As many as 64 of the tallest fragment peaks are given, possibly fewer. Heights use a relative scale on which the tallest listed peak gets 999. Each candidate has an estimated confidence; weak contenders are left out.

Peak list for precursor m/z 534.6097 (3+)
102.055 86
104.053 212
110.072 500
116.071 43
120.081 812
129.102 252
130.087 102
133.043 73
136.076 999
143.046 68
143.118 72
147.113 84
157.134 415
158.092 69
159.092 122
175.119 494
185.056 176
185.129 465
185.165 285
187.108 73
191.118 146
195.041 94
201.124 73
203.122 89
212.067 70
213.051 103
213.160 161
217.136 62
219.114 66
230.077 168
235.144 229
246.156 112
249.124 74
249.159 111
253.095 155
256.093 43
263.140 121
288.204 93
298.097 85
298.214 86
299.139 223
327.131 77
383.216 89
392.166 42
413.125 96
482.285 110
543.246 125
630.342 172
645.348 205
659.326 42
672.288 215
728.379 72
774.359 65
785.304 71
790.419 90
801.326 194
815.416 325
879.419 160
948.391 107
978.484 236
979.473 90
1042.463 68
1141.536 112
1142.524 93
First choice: IAIVYYSM(ox)YGHIR
Match confidence: confident
PTMs: oxidation on M8 | Elemental formula: C75H112N18O19S | Theoretical neutral mass: 1600.8072 Da | Mass error: +0.1 ppm | Matched intensity: 41% | Cleavages seen: 7 of 12 | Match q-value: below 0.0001 | Neutral mass: 1600.807 Da
Peak assignments:
175.119: y1
288.204: y2
482.285: y4
645.348: y5
879.419: y7
185.129: b2
298.214: b3
158.092: y1-NH3
815.416: y7-CH4SO
978.484: y8-CH4SO
157.134: a2
104.053: M immonium
110.072: H immonium
136.076: Y immonium

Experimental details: The sample originates from Neurospora crassa. The sample: strain: FGSC 2489; genotype: wild type; medium: Vogel's salts, pre-grown on 2% sucrose; treatment: cellobiose; dose: 0.5%; time: 2 minute. The proteins underwent trypsin digestion. Data acquired on Q Exactive.